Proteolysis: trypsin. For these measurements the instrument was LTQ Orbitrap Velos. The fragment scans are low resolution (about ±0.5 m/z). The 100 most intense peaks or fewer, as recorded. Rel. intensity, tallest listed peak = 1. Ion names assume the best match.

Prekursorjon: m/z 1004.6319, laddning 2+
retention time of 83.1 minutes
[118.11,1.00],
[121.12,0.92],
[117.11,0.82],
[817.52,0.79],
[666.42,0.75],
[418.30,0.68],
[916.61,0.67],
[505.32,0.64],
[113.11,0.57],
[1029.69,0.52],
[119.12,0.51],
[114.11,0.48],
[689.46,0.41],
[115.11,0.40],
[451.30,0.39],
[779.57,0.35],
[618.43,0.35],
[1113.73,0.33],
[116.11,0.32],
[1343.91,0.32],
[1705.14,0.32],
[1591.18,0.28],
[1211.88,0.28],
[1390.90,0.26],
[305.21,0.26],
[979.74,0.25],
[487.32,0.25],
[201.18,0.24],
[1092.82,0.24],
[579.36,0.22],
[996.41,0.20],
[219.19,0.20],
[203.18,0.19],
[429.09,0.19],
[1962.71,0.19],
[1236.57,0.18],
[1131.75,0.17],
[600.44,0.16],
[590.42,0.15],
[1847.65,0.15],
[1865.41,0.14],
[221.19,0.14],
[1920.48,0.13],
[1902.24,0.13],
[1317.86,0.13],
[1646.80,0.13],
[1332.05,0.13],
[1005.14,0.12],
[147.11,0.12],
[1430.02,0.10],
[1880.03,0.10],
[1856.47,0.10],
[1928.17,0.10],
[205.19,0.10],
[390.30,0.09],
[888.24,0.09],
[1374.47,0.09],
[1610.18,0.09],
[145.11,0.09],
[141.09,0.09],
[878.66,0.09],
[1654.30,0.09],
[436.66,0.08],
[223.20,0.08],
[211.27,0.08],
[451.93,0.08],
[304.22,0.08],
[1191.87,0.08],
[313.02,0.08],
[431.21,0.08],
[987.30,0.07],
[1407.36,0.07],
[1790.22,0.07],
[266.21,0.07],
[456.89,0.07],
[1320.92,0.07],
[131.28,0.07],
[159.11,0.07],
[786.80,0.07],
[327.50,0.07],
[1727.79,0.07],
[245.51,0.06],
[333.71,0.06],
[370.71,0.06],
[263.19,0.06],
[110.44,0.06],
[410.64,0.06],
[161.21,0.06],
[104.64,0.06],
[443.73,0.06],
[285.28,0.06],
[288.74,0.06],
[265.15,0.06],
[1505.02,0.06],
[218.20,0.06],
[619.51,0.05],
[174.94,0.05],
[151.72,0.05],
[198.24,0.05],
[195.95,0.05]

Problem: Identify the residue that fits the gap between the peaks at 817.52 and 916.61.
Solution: The gap equals 99.09 and corresponds to valine (V), which has a residue mass of 99.07.

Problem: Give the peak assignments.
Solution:
  817.52 b5
  666.42 y3
  418.30 b1
  916.61 b6
  505.32 b2
  1029.69 b7
  689.46 b4
  451.30 y1
  779.57 y4
  618.43 b3
  1113.73 b8-NH3
  1591.18 y12
  1211.88 b9-H2O
  1390.90 y10
  979.74 y6
  487.32 b2-H2O
  1092.82 y7
  579.36 y2
  600.44 b3-H2O
  590.42 a3
  1430.02 b11
  390.30 a1
  878.66 y5
  1191.87 y8
  619.51 b3 isotope

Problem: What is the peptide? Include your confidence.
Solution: [iTRAQ8plex]-LSIAQVLTVISQK[iTRAQ8plex]
Certainty: secure, 99%

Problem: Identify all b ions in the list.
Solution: b1, b2, b3, b4, b5, b6, b7 and b11.

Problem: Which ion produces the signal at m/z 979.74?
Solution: The ion observed at m/z 979.74 is y6. It represents the last 6 residues (TVISQK), charge 1+.